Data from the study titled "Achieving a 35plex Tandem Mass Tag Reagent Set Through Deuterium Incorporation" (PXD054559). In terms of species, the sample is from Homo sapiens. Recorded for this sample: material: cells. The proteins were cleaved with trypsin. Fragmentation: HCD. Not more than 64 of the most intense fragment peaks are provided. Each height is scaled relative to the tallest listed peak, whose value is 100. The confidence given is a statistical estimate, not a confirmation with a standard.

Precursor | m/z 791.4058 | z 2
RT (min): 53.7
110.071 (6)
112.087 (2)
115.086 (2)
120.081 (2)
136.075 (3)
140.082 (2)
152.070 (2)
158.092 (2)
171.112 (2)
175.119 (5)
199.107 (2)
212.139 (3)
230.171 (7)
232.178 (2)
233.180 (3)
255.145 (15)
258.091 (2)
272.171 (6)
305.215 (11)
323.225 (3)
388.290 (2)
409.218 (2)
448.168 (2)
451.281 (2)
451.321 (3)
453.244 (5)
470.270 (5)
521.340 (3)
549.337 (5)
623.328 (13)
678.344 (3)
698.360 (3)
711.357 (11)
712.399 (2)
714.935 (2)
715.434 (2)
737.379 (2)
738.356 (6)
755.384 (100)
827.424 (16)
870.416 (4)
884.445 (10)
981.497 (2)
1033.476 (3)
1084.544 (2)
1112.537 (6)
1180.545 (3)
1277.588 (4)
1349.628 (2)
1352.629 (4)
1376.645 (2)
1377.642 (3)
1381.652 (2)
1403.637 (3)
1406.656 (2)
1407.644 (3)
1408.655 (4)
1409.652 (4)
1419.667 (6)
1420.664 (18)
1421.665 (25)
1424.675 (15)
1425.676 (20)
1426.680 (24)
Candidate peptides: {"(+304.21)-PFYDGPMPTPR": "99%"}
Precursor mass error: -0.7 ppm
Share of listed intensity explained: 51%
Bond coverage: 9 of 10
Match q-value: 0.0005
Protein: WD repeat and HMG-box DNA-binding protein 1 (WDHD1, O75717)
Measured neutral mass: 1580.797 Da
Residues the ladder does not order: P8-T9
Peak assignments: R-NH3 immonium at 112.087, F immonium at 120.081, Y immonium at 136.075, y1-NH3 at 158.092, internal PT-CO at 171.112, y1 at 175.119, internal PT at 199.107, y2-NH3 at 255.145, y2 at 272.171, tag ion at 305.215, y4-NH3 at 453.244, y4 at 470.270, a2 at 521.340, b2 at 549.337, y6 at 698.360, b3 at 712.399, y7-H2O at 737.379, y7-NH3 at 738.356, y7 at 755.384, b4 at 827.424, y8 at 870.416, b5 at 884.445, b6 at 981.497, y9 at 1033.476, a7 at 1084.544, b7 at 1112.537, y10 at 1180.545